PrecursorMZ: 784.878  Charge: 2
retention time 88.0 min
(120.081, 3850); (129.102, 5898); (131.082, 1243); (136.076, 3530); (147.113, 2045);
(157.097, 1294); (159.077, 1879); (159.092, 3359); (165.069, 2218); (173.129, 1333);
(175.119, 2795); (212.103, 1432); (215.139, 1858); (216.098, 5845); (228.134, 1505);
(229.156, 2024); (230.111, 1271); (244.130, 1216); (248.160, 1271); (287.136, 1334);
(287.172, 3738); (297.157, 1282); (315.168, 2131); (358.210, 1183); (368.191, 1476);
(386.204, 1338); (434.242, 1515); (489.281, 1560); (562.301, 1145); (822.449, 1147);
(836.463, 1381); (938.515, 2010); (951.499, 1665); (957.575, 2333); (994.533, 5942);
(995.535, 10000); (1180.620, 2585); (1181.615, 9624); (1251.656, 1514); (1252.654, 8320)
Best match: M[+15.9949]QDNLEFLQWTK
Confidence: very likely
Other candidates: n/a
Modifications: oxidation on M1 | Calculated monoisotopic mass: 1567.7341 Da | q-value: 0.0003 | Neutral mass: 1567.741 Da | Residues whose order the peaks leave open: M1-L5, F7-L8
Peak assignments: {"y1-H2O": 129.102, "immonium F": 120.081, "immonium W": 159.092, "y1": 147.113, "y7": 951.499, "y3": 434.242, "b2-CH4SO": 212.103, "y2": 248.160, "y6": 822.449, "y4": 562.301}

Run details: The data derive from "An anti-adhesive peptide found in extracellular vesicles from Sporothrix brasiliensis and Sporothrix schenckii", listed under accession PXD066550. This sample is of Sporothrix sp. origin. Digestion of the proteins employed trypsin. Fragmentation was carried out by HCD, with Orbitrap Exploris 480 as the instrument.